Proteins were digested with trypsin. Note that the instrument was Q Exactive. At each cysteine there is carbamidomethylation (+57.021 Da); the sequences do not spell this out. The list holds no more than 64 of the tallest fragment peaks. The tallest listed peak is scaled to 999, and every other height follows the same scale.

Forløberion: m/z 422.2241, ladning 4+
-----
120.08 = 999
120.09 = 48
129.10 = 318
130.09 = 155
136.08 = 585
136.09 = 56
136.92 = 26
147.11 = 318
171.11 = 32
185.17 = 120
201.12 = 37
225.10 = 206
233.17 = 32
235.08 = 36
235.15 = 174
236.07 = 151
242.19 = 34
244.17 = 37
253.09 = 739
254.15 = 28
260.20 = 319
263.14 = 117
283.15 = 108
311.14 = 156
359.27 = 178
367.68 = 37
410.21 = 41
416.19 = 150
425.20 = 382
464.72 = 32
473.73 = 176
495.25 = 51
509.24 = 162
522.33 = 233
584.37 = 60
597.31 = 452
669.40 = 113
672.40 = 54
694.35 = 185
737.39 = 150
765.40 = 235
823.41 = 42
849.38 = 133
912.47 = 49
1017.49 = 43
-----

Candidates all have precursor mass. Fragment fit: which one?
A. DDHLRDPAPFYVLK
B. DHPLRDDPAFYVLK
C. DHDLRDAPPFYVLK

It's B: DHPLRDDPAFYVLK.

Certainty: 0.99
Fragment assignments:
- 120.08: imm(F)
- 129.10: y1-H2O
- 130.09: y1-NH3
- 136.08: imm(Y)
- 147.11: y1
- 225.10: a2
- 235.08: b2-H2O
- 235.15: int. YV-CO
- 242.19: y2-H2O
- 253.09: b2
- 260.20: y2
- 263.14: int. YV
- 283.15: int. FY-CO
- 311.14: int. FY
- 359.27: y3
- 367.68: b6++
- 410.21: int. FYV
- 416.19: b7-H2O++
- 425.20: b7++
- 464.72: b8-H2O++
- 473.73: b8++
- 509.24: b9++
- 522.33: y4
- 669.40: y5
- 694.35: int. PLRDDP
- 849.38: b7
- 1017.49: b9